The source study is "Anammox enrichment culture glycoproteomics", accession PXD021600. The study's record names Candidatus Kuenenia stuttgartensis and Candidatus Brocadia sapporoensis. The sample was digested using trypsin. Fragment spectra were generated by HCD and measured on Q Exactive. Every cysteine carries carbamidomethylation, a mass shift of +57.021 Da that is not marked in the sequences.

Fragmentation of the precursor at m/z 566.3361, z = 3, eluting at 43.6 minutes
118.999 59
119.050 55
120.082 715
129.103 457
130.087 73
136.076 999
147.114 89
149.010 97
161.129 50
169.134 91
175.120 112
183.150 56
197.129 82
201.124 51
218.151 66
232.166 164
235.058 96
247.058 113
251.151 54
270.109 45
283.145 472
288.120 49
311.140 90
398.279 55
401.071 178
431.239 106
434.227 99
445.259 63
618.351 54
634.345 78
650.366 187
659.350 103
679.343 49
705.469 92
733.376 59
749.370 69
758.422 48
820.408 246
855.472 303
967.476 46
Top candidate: KGIVPPIHPVIDQQR [near certain]
Modifications: none
Calculated monoisotopic mass: 1695.9784 Da
Precursor mass error: +4.7 ppm
Intensity explained: 17%
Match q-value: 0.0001
Species: Kuenenia stuttgartiensis
Measured neutral mass: 1695.986 Da
What each peak is: 175.120 -> y1, 431.239 -> y3, 659.350 -> y5, 758.422 -> y6, 855.472 -> y7, 650.366 -> y11(2+), 398.279 -> b4, 705.469 -> b7